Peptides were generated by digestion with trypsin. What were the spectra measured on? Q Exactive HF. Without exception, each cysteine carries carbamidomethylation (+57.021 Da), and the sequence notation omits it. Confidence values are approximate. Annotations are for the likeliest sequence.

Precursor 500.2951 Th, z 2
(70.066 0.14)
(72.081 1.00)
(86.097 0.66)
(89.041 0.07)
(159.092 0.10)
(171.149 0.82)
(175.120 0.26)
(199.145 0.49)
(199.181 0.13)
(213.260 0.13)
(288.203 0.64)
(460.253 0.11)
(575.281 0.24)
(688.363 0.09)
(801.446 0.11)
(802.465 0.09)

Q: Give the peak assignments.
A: {"y1": 175.12, "y2": 288.20, "y4": 460.25, "y5": 575.28, "y6": 688.36, "y7": 801.45, "b2": 199.15, "a2": 171.15, "immonium V": 72.08, "immonium L/I": 86.10}

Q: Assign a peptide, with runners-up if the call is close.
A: VVLIDGDLR - 99%

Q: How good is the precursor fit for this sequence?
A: The m/z calculates to 500.2953, so the error is -0.4 ppm.

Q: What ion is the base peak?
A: Assignment for m/z 72.081: immonium V, i.e. the immonium ion of valine.